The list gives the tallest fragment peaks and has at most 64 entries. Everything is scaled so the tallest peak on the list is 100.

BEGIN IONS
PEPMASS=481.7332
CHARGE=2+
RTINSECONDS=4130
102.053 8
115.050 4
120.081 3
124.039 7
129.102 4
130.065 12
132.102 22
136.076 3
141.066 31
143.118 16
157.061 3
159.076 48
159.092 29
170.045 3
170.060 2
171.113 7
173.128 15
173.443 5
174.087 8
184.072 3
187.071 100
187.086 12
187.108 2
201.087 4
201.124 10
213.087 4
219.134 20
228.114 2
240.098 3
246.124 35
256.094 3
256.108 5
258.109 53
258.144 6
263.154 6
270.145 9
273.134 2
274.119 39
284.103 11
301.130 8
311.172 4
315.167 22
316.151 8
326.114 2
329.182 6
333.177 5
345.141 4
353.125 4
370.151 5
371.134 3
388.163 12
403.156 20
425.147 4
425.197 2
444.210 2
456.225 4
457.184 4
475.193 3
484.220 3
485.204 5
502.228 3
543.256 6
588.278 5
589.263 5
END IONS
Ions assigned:
187.071  b_2
258.109  b_3
159.076  a_2
274.119  internal-SW
246.124  internal-SW-CO
159.092  imm. W
315.167  y_3-H2O
132.102  y_1
219.134  y_2
143.118  internal-AV-CO
388.163  internal-SWN
201.124  y_2-H2O
301.130  internal-WN
316.151  y_3-NH3
171.113  internal-AV
258.144  internal-AVS
333.177  y_3
370.151  internal-SWN-H2O
589.263  y_5-NH3
588.278  y_5-H2O
256.108  internal-SW-H2O
201.087  internal-EA
240.098  b_3-H2O
475.193  internal-SWNS
502.228  y_4-NH3
273.134  internal-WN-CO
187.108  internal-VS
444.210  b_5
Putative peptide: GEAVSWNSI - 99%
PTMs: none
Formula: C42H63N11O15
Calculated mass: 961.4505 Da
Protein match: Transmembrane protein 41B (TMEM41B, Q5BJD5)
Protein positions: 258-266
Taxon: Homo sapiens
Observed mass: 961.452 Da
Residues the ladder does not order: G1-E2, V4-S5

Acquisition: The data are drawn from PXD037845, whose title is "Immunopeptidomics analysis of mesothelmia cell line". The origin of the sample is Homo sapiens. Was there a digestion step? No, the peptides were measured without protease treatment. Data were collected on Orbitrap Fusion.